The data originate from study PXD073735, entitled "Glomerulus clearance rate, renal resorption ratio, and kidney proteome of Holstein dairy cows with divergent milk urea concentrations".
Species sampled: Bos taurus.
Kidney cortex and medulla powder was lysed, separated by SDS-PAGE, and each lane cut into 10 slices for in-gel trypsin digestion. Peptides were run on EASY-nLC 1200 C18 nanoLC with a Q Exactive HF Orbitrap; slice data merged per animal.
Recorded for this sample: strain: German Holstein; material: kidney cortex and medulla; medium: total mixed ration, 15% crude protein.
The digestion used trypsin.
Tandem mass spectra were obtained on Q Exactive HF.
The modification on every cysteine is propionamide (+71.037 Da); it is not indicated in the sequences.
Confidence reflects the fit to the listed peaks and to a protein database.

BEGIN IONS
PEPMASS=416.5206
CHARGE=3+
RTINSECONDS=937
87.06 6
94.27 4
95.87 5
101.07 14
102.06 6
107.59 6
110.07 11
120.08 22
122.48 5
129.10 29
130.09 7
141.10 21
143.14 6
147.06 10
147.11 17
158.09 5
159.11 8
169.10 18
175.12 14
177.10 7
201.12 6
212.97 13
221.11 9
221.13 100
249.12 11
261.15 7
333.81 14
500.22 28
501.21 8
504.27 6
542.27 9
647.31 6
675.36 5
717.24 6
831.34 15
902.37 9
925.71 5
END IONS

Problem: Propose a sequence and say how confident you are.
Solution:
  TFPACDGSHNK (99%)

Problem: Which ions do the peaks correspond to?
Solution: 87.06 (imm. N); 110.07 (imm. H); 120.08 (imm. F); 129.10 (y1-H2O); 130.09 (y1-NH3); 141.10 (int. PA-CO); 147.11 (y1); 169.10 (int. PA); 221.13 (a2); 249.12 (b2); 261.15 (y2); 333.81 (y9+++); 500.22 (y9++); 542.27 (y5); 831.34 (y7); 902.37 (y8)